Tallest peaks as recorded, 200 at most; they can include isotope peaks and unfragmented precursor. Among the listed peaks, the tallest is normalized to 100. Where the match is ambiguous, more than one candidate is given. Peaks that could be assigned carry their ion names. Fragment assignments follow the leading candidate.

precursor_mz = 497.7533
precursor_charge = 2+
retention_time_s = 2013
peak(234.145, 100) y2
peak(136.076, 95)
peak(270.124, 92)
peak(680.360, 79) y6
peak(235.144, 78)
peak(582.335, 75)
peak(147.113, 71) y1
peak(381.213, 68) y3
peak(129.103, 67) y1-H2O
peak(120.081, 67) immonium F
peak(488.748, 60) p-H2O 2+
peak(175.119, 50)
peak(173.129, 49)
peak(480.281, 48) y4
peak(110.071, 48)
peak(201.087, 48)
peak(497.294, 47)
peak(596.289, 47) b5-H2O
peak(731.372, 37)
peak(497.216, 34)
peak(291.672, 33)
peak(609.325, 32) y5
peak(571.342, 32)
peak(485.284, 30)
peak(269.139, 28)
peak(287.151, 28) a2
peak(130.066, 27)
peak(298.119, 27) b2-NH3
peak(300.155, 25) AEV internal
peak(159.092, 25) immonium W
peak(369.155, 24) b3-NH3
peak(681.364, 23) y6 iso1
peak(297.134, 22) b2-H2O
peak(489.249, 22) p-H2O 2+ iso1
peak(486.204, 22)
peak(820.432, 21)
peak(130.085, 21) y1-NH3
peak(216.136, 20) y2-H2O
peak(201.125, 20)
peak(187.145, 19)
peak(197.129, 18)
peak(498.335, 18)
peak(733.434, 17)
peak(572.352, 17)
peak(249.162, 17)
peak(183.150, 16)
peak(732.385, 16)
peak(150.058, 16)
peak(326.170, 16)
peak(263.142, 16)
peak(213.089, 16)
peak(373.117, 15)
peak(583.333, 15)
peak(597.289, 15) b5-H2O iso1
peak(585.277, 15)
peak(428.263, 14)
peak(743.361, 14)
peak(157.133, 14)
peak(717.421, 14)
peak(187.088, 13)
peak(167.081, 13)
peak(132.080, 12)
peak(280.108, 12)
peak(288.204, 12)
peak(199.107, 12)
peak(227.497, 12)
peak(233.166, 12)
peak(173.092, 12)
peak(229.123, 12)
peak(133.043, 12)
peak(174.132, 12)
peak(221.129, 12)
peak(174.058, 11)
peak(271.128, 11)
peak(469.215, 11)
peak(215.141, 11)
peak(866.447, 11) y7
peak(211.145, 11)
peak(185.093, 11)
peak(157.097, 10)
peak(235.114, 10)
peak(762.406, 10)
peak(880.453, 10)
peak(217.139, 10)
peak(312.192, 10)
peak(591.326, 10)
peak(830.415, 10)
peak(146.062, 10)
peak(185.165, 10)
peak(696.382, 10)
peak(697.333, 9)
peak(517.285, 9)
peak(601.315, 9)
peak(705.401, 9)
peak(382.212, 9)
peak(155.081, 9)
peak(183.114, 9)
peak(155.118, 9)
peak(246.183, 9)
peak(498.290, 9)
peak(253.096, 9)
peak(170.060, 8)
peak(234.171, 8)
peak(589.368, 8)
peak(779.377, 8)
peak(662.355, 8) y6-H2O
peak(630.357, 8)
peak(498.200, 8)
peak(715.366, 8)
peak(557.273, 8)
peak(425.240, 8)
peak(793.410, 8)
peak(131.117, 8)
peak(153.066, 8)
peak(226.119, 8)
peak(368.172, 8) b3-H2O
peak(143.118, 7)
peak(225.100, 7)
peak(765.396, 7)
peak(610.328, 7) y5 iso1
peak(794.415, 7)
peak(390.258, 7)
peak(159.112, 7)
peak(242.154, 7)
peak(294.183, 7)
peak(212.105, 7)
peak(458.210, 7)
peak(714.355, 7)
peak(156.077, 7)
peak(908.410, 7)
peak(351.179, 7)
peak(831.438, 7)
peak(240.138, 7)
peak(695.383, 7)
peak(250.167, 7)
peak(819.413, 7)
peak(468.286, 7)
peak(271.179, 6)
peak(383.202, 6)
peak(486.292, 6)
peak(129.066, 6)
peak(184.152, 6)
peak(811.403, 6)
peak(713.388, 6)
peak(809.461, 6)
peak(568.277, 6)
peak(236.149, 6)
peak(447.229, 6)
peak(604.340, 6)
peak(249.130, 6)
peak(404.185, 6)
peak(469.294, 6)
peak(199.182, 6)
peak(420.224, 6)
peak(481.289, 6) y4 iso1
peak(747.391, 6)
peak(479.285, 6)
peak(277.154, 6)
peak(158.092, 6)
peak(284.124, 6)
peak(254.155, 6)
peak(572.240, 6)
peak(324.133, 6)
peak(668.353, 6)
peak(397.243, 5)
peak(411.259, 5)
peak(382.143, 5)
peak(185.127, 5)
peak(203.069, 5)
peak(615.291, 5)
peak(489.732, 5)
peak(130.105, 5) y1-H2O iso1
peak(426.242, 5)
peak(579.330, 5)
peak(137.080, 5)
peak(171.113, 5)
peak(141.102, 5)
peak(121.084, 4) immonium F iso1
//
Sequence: QWAEVFSK
P(correct): 99%
Chemical formula: C47H67N11O13
Theoretical neutral mass: 993.4920 Da
Error: +0.1 ppm
Bonds covered: 7 of 7
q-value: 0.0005
Protein match: Phospholipase B-like 1 (PLBD1, Q9GL30)
Residues: 335-342
Protein's organism: Bos taurus

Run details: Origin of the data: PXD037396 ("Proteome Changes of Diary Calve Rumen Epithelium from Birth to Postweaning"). The sample derives from Bos taurus. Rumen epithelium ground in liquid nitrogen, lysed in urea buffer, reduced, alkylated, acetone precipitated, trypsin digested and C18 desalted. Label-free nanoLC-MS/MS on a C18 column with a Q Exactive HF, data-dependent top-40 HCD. The sample: strain: Holstein; material: rumen epithelium. Digestion protease: trypsin. Instrument: Q Exactive HF; fragmentation: HCD.